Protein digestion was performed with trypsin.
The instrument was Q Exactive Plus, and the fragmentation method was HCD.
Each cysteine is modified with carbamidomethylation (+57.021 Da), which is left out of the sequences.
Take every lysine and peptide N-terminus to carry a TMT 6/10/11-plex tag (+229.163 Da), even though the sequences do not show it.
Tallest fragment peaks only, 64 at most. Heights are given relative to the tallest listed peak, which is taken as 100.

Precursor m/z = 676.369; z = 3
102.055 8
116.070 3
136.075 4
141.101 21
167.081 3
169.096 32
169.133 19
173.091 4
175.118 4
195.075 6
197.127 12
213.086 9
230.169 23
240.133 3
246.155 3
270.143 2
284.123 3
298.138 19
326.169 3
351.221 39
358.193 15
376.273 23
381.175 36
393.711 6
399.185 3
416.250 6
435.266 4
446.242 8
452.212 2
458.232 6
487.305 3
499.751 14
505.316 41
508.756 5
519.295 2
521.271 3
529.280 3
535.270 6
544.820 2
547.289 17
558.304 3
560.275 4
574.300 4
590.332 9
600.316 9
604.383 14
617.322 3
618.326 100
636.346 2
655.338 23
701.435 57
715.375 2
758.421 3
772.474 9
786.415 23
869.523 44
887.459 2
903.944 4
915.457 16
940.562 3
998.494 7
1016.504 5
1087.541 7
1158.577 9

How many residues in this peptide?
Peptide length = 16 residues.

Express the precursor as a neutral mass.
With 1.00728 as the proton mass, (m/z − 1.00728) × 3 = 2026.085 Da.

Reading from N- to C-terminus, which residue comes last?
K = lysine.

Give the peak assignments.
376.273 = y1 +K | 505.316 = y2 +E | 604.383 = y3 +V | 701.435 = y4 +P | 351.221 = y4²⁺ | 772.474 = y5 +A | 869.523 = y6 +P | 435.266 = y6²⁺ | 940.562 = y7 +A | 446.242 = b2 +SE | 547.289 = b3 +T | 618.326 = b4 +A | 715.375 = b5 +P | 786.415 = b6 +A | 915.457 = b7 +E | 1016.504 = b8 +T | 1087.541 = b9 +A | 1158.577 = b10 +A | 487.305 = y2-H2O | 529.280 = b3-H2O | 600.316 = b4-H2O | 998.494 = b8-H2O | 519.295 = a3 | 590.332 = a4 | 758.421 = a6 | 887.459 = a7 | 141.101 = int AP-CO | 169.096 = int AP | 169.133 = int PV-CO | 173.091 = int TA | 197.127 = int PV | 240.133 = int APA | 270.143 = int TAP | 298.138 = int PAE | 326.169 = int PVE | 399.185 = int ETAP | 102.055 = imm(E) | 230.169 = cleaved tag

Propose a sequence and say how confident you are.
SETAPAETAAPAPVEK (confidence 0.99)

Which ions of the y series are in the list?
y1, y2, y3, y4, y5, y6 and y7.